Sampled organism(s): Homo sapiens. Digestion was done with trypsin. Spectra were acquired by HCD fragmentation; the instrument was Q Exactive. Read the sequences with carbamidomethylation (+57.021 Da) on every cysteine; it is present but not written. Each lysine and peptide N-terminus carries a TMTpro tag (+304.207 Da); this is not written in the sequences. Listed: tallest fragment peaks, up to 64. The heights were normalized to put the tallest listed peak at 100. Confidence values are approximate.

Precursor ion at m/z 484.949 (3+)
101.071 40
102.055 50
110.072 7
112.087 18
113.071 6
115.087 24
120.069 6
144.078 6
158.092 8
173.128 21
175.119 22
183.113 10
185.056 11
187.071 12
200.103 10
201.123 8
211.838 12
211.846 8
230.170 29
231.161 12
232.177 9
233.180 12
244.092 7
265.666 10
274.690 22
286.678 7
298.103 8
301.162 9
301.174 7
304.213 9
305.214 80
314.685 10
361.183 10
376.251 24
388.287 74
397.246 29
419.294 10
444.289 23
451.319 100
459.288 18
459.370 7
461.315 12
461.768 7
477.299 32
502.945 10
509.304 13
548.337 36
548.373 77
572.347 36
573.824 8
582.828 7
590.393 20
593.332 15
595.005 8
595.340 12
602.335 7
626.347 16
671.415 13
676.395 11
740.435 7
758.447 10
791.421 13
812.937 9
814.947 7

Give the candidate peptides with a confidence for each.
1) ATAQDNPK 99%

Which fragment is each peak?
101.071 = imm(Q); 274.690 = y2++; 305.214 = whole tag; 376.251 = b1; 451.319 = y1; 459.288 = b2-H2O; 477.299 = b2; 548.337 = b3; 548.373 = y2; 676.395 = b4; 791.421 = b5